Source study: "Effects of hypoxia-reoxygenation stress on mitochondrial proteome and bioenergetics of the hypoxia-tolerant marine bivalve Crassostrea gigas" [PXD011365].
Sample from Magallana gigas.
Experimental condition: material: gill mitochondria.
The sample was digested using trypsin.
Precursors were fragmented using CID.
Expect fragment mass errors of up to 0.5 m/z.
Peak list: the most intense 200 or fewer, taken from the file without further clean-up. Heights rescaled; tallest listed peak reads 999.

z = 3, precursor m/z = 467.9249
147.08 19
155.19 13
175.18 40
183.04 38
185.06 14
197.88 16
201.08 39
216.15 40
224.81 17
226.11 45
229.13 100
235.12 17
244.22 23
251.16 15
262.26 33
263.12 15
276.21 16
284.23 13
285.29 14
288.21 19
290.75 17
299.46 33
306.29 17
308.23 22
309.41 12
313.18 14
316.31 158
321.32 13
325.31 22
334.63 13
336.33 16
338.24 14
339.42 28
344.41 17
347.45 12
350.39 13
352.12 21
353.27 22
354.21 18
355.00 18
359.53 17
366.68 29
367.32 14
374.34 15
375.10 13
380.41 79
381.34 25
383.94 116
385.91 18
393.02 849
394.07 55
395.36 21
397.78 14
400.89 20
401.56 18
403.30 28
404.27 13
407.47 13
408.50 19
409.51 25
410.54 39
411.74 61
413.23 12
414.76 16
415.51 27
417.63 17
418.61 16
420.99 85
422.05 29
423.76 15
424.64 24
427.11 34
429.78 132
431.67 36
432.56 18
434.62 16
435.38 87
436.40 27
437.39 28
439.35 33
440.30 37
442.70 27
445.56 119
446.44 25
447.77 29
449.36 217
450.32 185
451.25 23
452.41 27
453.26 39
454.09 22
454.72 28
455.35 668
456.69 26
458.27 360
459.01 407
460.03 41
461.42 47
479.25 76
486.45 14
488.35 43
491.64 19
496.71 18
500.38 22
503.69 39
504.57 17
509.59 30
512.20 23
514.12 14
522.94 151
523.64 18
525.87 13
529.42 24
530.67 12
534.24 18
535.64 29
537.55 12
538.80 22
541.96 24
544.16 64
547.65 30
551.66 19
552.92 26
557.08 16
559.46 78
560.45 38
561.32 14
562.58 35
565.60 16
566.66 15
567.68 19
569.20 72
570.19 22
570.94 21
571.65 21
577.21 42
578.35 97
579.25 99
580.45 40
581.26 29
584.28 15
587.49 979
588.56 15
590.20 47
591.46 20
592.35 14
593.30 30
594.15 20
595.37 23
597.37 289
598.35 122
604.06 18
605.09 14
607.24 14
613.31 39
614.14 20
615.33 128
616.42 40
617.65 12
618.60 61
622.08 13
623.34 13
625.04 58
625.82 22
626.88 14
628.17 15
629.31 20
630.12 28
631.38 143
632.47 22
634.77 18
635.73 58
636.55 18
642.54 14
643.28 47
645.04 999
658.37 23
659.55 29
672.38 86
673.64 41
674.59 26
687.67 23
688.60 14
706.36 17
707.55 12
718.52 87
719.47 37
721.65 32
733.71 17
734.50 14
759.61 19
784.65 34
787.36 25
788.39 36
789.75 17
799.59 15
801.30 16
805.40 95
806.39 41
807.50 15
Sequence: IDESVVKPVSSNK
Confidence: 0.99
PTMs: none
Molecular formula: C60H104N16O22
Calculated mass: 1400.7511 Da
Error: +1.3 ppm
Explained intensity: 26%
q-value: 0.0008
Precursor neutral mass: 1400.753 Da
Peak labels:
229.13 → b(2)
316.31 → y(6)++
420.99 → y(8)-H2O++
429.78 → y(8)++
435.38 → y(4)
436.40 → y(4) isotope
522.94 → y(10)++
587.49 → y(11)++
631.38 → y(6)
632.47 → y(6) isotope
645.04 → y(12)++